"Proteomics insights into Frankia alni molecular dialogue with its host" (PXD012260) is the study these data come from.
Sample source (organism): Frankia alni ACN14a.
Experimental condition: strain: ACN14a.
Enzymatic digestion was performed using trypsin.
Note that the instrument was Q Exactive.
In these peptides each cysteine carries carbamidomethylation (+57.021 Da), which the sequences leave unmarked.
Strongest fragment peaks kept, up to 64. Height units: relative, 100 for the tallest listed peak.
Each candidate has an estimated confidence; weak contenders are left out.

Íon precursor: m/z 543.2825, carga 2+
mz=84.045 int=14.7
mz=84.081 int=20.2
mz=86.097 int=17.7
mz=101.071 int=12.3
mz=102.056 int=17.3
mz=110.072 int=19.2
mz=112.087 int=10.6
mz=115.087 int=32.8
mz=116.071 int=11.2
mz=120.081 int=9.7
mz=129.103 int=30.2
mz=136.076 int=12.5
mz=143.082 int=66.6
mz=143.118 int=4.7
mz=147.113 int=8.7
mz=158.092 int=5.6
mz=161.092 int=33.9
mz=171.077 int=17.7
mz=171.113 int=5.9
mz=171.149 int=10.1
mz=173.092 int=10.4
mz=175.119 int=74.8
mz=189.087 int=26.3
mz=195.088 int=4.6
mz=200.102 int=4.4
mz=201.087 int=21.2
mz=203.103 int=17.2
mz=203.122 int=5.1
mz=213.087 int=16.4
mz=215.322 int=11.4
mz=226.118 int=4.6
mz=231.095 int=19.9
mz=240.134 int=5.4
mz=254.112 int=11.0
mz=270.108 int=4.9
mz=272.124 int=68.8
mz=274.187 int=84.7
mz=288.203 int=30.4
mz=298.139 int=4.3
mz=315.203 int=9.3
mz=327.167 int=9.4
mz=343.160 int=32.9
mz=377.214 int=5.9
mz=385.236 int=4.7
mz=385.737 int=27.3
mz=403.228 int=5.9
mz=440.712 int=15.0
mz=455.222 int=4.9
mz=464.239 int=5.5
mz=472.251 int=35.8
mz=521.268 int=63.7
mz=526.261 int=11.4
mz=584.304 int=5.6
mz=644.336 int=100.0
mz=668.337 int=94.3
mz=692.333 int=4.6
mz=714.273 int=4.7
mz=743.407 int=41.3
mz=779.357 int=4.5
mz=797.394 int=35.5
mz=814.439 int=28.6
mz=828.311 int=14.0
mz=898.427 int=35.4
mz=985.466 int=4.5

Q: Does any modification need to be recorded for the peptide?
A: None to report.

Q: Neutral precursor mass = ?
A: A neutral mass of 1084.550 Da follows from (m/z − 1.00728) × 2.

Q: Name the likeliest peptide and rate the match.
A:
1. AAEAVTAPAER: 99%

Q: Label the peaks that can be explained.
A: imm. E-H2O 84.045, imm. E 102.056, imm. R-NH3 112.087, a2 115.087, b2 143.082, y1-NH3 158.092, y1 175.119, internal APA 240.134, b3-H2O 254.112, b3 272.124, internal PAE 298.139, b4 343.160, y4-NH3 455.222, y4 472.251, y5-NH3 526.261, y6 644.336, y7 743.407, y8 814.439
Further peaks fit a co-eluting peptide: TSTEFGSTTR, charge 2, m/z 543.76; its peaks: b2 189.087, y3 377.214, y5 521.268, y6 668.337, y8 898.427